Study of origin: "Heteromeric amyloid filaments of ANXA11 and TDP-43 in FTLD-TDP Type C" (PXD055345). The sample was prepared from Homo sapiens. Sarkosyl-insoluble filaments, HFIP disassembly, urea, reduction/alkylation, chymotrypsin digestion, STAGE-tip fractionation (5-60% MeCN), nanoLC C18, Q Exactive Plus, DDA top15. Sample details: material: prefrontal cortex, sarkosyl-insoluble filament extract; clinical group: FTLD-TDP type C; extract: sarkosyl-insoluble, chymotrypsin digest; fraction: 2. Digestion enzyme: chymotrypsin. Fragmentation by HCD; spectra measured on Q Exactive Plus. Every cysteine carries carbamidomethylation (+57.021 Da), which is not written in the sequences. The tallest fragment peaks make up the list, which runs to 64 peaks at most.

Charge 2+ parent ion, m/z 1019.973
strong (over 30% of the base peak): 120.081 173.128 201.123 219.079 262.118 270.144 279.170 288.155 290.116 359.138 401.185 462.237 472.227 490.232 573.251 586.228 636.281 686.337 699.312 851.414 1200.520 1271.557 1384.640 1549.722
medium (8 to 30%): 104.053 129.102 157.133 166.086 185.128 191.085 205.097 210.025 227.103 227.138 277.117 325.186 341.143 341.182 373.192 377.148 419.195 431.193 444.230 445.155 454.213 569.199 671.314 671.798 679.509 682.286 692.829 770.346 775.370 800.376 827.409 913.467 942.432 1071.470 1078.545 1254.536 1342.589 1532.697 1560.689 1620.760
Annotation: imm(M) = 104.053; imm(F) = 120.081; internal AI-CO = 157.133; y1+ = 166.086; a2+ = 173.128; internal AI = 185.128; internal SM-CO = 191.085; b2+ = 201.123; internal SM = 219.079; internal PE = 227.103; b3-H2O+ = 270.144; y2+ = 279.170; b3+ = 288.155; internal SMA = 290.116; internal PEN = 341.143; b4-H2O+ = 401.185; b4+ = 419.195; internal DEEA = 445.155; a5+ = 462.237; b5-H2O+ = 472.227; b5+ = 490.232; internal PENMN = 586.228; internal PENMNI = 699.312; y13++ = 775.370; y7+ = 851.414; y9+ = 1078.545; y13-NH3+ = 1532.697; y13+ = 1549.722; b14+ = 1560.689; y14+ = 1620.760
Candidates: {"SISMAPENMNIKDEEAIF": 0.99}
Modified residues: none | Chemical formula: C87H139N21O31S2 | Calculated mass: 2037.9387 Da | Intensity explained: 59% | Bonds covered: 9 of 17 | Protein's organism: Homo sapiens | Order taken from the database: S1-I2, P6-M9, N10-I11, K12-E14, E15-A16